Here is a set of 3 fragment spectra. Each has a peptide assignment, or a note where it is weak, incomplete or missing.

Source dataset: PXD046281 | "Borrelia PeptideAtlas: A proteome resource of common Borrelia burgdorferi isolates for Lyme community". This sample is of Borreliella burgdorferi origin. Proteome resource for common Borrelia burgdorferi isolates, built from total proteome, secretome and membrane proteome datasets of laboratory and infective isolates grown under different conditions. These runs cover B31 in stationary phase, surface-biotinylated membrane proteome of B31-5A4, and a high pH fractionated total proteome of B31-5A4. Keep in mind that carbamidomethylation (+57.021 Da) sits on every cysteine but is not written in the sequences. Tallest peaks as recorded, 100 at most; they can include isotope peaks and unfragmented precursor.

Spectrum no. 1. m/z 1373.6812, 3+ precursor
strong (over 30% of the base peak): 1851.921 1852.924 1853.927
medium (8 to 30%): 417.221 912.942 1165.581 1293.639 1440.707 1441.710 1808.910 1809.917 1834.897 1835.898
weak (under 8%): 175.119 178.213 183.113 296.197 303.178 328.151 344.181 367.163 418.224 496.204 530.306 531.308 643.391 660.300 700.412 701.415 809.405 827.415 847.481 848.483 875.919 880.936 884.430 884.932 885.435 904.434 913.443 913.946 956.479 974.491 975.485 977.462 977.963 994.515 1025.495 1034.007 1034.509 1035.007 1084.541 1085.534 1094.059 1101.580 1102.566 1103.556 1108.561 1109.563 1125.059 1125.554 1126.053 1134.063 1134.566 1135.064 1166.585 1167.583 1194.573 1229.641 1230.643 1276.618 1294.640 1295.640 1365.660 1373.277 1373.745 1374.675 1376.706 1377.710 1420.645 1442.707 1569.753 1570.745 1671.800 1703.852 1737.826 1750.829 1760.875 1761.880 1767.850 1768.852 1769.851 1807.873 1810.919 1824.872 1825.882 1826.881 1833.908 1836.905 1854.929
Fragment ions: none made
Call: unassigned

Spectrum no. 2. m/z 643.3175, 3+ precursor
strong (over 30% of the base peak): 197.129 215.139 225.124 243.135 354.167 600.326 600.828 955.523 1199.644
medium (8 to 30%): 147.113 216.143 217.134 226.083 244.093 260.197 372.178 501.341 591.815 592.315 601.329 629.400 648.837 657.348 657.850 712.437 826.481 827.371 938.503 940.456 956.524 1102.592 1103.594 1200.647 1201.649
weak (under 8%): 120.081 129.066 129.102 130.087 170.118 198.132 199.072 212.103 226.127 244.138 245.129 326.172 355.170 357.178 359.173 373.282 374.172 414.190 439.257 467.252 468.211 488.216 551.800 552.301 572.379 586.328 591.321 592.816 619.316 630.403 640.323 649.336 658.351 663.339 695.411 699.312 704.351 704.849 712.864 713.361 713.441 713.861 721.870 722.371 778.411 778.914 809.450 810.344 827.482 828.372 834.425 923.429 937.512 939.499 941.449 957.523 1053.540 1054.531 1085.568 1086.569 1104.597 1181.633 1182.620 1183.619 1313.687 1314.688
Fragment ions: y1 +K 147.113, y2 +L 260.197, y10 1313.687, y10(2+) 657.348, b2 +(pyro)-QI 225.124, b3 +F 372.178, b9 1085.568, b12(2+) +ILN 713.361, y1-H2O 129.102, y1-NH3 130.087, y5-NH3(2+) 357.178, y9-NH3 1181.633, y9-NH3(2+) 591.321, y10-NH3(2+) 648.837, b12-H2O(2+) 704.351, a2 197.129, F immonium 120.081, a2 isotope 198.132, b2 isotope 226.127, y10-NH3(2+) isotope 649.336, y10(2+) isotope 657.850, y10(2+) 2nd isotope 658.351, b12-H2O(2+) isotope 704.849, b12(2+) isotope 713.861, b9 isotope 1086.569, y10 isotope 1314.688
Call: (pyro)-QIFENN(deam)INKILNY(ph)LK
How sure: uncertain
Lower-ranked matches: (pyro)-QIFENNIN(deam)KILNY(ph)LK (outside chance); (pyro)-QIFENNINKILN(deam)Y(ph)LK (outside chance)
The doubt is over which residue is modified.

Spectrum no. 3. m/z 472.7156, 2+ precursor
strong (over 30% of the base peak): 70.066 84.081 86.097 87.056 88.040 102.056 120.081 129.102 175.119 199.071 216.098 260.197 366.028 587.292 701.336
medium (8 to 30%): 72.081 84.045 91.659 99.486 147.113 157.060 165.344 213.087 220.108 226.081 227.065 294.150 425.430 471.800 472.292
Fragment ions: none made
Call: unknown